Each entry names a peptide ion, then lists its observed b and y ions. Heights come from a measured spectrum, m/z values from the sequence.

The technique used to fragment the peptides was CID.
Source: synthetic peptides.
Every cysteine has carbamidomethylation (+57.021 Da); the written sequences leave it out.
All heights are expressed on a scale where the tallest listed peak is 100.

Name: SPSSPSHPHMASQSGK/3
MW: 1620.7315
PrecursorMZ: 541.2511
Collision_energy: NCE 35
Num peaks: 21
185.092 8 b2
253.632 7 y5 2+
272.124 2 b3
340.654 8 b7 2+
359.156 3 b4
423.200 1 y8 2+
457.709 2 b9 2+
471.727 17 y9 2+
506.257 4 y5
523.230 21 b10 2+
577.294 2 y6
583.772 4 y11 2+
632.299 66 y12 2+
675.815 45 y13 2+
680.300 5 b7
708.334 4 y7
719.331 100 y14 2+
738.320 6 b15 2+
767.857 3 y15 2+
845.393 2 y8
942.446 4 y9

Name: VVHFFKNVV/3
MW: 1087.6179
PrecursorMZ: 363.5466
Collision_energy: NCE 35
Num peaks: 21
118.086 11 y1
199.144 11 b2
217.155 3 y2
230.150 2 y4 2+
242.139 6 b4 2+
315.674 14 b5 2+
331.198 4 y3
336.203 14 b3
377.218 8 y6 2+
379.721 2 b6 2+
436.742 5 b7 2+
445.748 31 y7 2+
459.293 6 y4
483.271 3 b4
486.277 100 b8 2+
495.282 80 y8 2+
606.361 5 y5
630.340 3 b5
753.429 4 y6
758.435 3 b6
872.478 2 b7

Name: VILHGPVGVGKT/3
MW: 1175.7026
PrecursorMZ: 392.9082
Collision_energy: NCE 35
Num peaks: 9
213.160 12 b2
305.182 8 y3
358.726 8 b7 2+
387.237 38 b8 2+
426.240 4 y9 2+
461.272 19 y5
465.282 8 b10 2+
482.782 100 y10 2+
539.324 23 y11 2+

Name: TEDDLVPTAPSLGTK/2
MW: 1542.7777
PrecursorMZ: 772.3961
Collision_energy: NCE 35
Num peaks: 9
346.124 1 b3
461.151 2 b4
542.324 1 y11 2+
574.235 4 b5
602.351 6 y6
673.304 37 b6
871.404 100 b8
942.441 4 b9
970.557 9 y10

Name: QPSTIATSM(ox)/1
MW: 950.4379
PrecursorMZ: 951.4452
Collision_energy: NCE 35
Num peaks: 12
313.151 3 b3
354.133 10 y3
414.198 7 b4
425.170 100 y4
527.282 25 b5
538.254 10 y5
598.320 39 b6
639.302 21 y6
699.367 38 b7
726.334 26 y7
786.399 52 b8
823.387 10 y8